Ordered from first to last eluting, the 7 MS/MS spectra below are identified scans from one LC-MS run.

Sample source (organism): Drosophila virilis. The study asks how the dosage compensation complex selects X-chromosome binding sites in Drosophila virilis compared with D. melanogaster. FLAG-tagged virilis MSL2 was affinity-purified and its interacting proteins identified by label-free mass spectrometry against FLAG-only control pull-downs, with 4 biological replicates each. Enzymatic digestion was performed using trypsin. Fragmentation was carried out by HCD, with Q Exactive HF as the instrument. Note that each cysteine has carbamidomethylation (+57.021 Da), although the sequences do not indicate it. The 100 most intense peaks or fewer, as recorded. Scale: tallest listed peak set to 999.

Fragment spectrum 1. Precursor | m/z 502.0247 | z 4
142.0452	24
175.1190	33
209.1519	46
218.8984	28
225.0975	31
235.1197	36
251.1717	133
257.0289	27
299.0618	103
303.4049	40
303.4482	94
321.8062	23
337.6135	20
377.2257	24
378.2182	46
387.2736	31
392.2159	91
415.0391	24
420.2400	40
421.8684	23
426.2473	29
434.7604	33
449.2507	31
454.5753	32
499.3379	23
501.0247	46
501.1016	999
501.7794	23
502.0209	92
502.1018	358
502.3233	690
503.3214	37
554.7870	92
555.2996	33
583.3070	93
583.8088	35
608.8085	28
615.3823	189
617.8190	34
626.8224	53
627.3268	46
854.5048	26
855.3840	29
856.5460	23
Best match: RYTKPHIGPDSHLDLVR picked at isotope +1 (prob. 90%)
Modified residues: none
Calculated monoisotopic mass: 2003.0701 Da
Share of listed intensity explained: 18%
Bond coverage: 7 of 16
Ions assigned: 175.1190 -> y1+; 387.2736 -> y3+; 615.3823 -> y5+; 420.2400 -> y7++; 554.7870 -> y10++; 392.2159 -> b6++; 583.3070 -> b10++; 626.8224 -> b11++; 617.8190 -> b11-H2O++; 583.8088 -> b10++ isotope; 627.3268 -> b11++ isotope

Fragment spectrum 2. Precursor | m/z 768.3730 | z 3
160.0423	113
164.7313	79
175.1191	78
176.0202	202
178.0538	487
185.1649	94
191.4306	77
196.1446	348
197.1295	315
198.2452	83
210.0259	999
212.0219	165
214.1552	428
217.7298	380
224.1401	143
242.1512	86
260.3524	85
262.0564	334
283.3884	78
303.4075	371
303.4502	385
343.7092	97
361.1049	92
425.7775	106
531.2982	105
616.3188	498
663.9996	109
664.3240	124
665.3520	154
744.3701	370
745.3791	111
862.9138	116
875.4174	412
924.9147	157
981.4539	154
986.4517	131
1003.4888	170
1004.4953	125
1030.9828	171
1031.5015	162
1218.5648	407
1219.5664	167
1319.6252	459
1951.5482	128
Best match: QIVINDYHTSQQMQGQQQR picked at isotope +1 (prob. 99%)
Modified residues: none
Calculated monoisotopic mass: 2301.0920 Da
Share of listed intensity explained: 43%
Bond coverage: 10 of 18
Ions assigned: 175.1191 -> y1+; 616.3188 -> y5+; 744.3701 -> y6+; 875.4174 -> y7+; 1003.4888 -> y8+; 1218.5648 -> y10+; 1319.6252 -> y11+; 924.9147 -> y15++; 981.4539 -> y16++; 1030.9828 -> y17++; 242.1512 -> b2+; 986.4517 -> y8-NH3+; 224.1401 -> b2-H2O+; 665.3520 -> b6-H2O+; 214.1552 -> a2+; 745.3791 -> y6+ isotope; 1004.4953 -> y8+ isotope; 1219.5664 -> y10+ isotope

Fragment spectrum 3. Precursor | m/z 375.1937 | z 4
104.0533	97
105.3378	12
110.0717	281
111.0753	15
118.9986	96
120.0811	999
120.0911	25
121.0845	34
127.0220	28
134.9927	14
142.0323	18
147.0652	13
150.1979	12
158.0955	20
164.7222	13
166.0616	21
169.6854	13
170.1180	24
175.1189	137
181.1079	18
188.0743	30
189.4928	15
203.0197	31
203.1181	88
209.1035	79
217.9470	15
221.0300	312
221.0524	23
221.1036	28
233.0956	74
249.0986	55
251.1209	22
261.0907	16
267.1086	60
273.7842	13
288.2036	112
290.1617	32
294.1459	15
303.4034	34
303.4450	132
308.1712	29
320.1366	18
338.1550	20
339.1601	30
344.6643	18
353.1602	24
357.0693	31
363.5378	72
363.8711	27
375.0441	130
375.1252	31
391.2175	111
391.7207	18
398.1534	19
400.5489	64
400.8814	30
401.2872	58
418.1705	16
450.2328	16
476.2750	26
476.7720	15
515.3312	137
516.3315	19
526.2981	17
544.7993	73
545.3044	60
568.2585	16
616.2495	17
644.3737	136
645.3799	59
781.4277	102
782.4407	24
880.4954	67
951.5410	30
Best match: FMEHAVHENILR picked at isotope +2 (prob. 99%)
Modified residues: none
Calculated monoisotopic mass: 1494.7402 Da
Share of listed intensity explained: 67%
Bond coverage: 10 of 11
Ions assigned: 175.1189 -> y1+; 288.2036 -> y2+; 401.2872 -> y3+; 515.3312 -> y4+; 644.3737 -> y5+; 781.4277 -> y6+; 391.2175 -> y6++; 880.4954 -> y7+; 951.5410 -> y8+; 476.2750 -> y8++; 544.7993 -> y9++; 363.5378 -> y9+++; 450.2328 -> y11+++; 616.2495 -> b5+; 158.0955 -> y1-NH3+; 251.1209 -> a2+; 181.1079 -> internal HA-CO; 209.1035 -> internal HA; 233.0956 -> internal ME-CO; 249.0986 -> internal EH-H2O; 261.0907 -> internal ME; 267.1086 -> internal EH; 308.1712 -> internal HAV; 104.0533 -> Imm-M; 110.0717 -> Imm-H; 120.0811 -> Imm-F; 111.0753 -> Imm-H isotope; 121.0845 -> Imm-F isotope; 363.8711 -> y9+++ isotope; 391.7207 -> y6++ isotope; 476.7720 -> y8++ isotope; 516.3315 -> y4+ isotope; 545.3044 -> y9++ isotope; 645.3799 -> y5+ isotope

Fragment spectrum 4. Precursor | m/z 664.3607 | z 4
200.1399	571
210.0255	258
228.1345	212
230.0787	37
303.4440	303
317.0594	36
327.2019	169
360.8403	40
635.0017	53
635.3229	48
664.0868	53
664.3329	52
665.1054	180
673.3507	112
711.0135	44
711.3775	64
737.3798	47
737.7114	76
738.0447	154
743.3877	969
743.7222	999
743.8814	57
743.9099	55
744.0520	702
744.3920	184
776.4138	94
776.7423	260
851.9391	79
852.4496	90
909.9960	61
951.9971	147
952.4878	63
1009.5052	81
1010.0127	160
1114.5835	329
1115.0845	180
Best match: NIVVPLDSLCKEKENTNRPTVAR picked at isotope +1 (prob. 90%)
Modified residues: only the fixed ones
Calculated monoisotopic mass: 2652.4017 Da
Share of listed intensity explained: 76%
Bond coverage: 6 of 22
Ions assigned: 851.9391 -> y14++; 951.9971 -> y16++; 635.0017 -> y16+++; 1009.5052 -> y17++; 673.3507 -> y17+++; 1114.5835 -> y19++; 743.3877 -> y19+++; 776.4138 -> y20+++; 228.1345 -> b2+; 327.2019 -> b3+; 200.1399 -> a2+; 743.7222 -> y19+++ isotope; 744.0520 -> y19+++ 2nd isotope; 744.3920 -> y19+++ 3rd isotope; 776.7423 -> y20+++ isotope; 1010.0127 -> y17++ isotope; 1115.0845 -> y19++ isotope

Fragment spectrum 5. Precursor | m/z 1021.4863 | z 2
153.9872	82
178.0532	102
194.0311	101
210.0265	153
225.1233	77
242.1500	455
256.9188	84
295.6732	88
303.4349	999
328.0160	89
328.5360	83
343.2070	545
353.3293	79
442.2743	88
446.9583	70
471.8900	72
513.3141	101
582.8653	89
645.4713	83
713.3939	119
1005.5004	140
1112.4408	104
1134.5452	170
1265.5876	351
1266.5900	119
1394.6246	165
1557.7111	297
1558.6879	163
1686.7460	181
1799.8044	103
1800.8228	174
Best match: LQLEYEMEYEAEAVPAR picked at isotope +1 (prob. 99%)
Modified residues: none
Calculated monoisotopic mass: 2039.9510 Da
Share of listed intensity explained: 56%
Bond coverage: 11 of 16
Ions assigned: 343.2070 -> y3+; 442.2743 -> y4+; 513.3141 -> y5+; 713.3939 -> y7+; 1005.5004 -> y9+; 1134.5452 -> y10+; 1265.5876 -> y11+; 1394.6246 -> y12+; 1557.7111 -> y13+; 1686.7460 -> y14+; 1799.8044 -> y15+; 242.1500 -> b2+; 225.1233 -> b2-NH3+; 1266.5900 -> y11+ isotope; 1800.8228 -> y15+ isotope

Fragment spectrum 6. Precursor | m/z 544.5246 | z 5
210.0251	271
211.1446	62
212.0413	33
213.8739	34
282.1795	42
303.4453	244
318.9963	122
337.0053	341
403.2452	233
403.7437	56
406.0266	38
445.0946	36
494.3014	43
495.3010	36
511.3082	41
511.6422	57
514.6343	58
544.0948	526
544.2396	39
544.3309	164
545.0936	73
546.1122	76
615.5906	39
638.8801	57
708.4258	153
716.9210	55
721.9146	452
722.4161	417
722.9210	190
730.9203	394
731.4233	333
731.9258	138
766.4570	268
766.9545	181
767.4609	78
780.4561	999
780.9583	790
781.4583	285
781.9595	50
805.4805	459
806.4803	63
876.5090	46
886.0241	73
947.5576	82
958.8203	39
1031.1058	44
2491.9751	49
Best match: LQRPSKPRLEAPSVPLAAPTLSLFK picked at isotope +2 (prob. 90%)
Modified residues: none
Calculated monoisotopic mass: 2715.5800 Da
Share of listed intensity explained: 64%
Bond coverage: 8 of 24
Ions assigned: 494.3014 -> y4+; 708.4258 -> y6+; 805.4805 -> y7+; 403.2452 -> y7++; 876.5090 -> y8+; 947.5576 -> y9+; 638.8801 -> b11++; 730.9203 -> b13++; 780.4561 -> b14++; 721.9146 -> b13-H2O++; 211.1446 -> internal PL; 282.1795 -> internal PLA; 403.7437 -> y7++ isotope; 722.4161 -> b13-H2O++ isotope; 722.9210 -> b13-H2O++ 2nd isotope; 731.4233 -> b13++ isotope; 731.9258 -> b13++ 2nd isotope; 780.9583 -> b14++ isotope; 781.4583 -> b14++ 2nd isotope; 781.9595 -> b14++ 3rd isotope; 806.4803 -> y7+ isotope

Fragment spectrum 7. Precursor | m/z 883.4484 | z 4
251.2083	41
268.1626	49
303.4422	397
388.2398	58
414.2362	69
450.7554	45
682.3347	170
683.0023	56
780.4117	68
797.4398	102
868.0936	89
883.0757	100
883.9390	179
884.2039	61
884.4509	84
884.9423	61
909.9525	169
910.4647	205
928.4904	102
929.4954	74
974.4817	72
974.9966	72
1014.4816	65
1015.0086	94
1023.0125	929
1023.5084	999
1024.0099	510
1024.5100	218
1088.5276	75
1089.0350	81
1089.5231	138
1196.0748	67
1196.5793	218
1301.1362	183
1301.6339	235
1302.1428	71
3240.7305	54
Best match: ATLQIGNVMPLSQMPEGTIICNLEEKTGDRGR picked at isotope +2 (prob. 90%)
Modified residues: only the fixed ones
Calculated monoisotopic mass: 3527.7535 Da
Share of listed intensity explained: 73%
Bond coverage: 9 of 31
Ions assigned: 388.2398 -> y3+; 909.9525 -> y16++; 974.4817 -> y17++; 1023.0125 -> y18++; 682.3347 -> y18+++; 1088.5276 -> y19++; 1196.0748 -> y21++; 1301.1362 -> y23++; 414.2362 -> b4+; 797.4398 -> b8+; 928.4904 -> b9+; 1014.4816 -> y18-NH3++; 268.1626 -> b3-H2O+; 780.4117 -> b8-NH3+; 929.4954 -> b9+ isotope; 1023.5084 -> y18++ isotope; 1024.0099 -> y18++ 2nd isotope; 1024.5100 -> y18++ 3rd isotope; 1089.0350 -> y19++ isotope; 1196.5793 -> y21++ isotope; 1301.6339 -> y23++ isotope; 1302.1428 -> y23++ 2nd isotope